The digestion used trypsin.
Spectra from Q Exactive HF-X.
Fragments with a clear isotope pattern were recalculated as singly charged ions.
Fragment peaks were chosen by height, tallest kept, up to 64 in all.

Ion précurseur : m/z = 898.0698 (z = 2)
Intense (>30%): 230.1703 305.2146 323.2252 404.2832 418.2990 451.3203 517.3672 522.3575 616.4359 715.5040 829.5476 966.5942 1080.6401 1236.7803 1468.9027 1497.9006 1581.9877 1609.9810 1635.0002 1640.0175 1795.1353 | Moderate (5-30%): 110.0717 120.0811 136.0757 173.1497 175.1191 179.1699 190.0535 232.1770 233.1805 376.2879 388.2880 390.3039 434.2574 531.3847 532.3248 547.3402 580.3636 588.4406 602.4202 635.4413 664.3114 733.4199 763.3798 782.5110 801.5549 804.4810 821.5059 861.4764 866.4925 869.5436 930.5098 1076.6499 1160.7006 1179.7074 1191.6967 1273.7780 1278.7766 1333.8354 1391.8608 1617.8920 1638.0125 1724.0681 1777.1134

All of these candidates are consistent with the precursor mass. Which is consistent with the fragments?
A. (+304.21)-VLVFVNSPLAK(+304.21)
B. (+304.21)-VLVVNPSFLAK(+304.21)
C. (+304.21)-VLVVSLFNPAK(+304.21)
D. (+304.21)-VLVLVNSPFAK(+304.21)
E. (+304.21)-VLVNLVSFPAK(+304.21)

It's B: (+304.21)-VLVVNPSFLAK(+304.21).

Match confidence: 0.99
Assignments: 120.08 -> Imm-F | 305.21 -> intact tag | 376.29 -> a1 | 404.28 -> b1 | 451.32 -> y1 | 517.37 -> b2 | 522.36 -> y2 | 588.44 -> a3 | 616.44 -> b3 | 635.44 -> y3 | 715.50 -> b4 | 782.51 -> y4 | 801.55 -> a5 | 829.55 -> b5 | 869.54 -> y5 | 966.59 -> y6 | 1080.64 -> y7 | 1160.70 -> b8 | 1179.71 -> y8 | 1273.78 -> b9 | 1278.78 -> y9 | 1391.86 -> y10 | 1795.14 -> p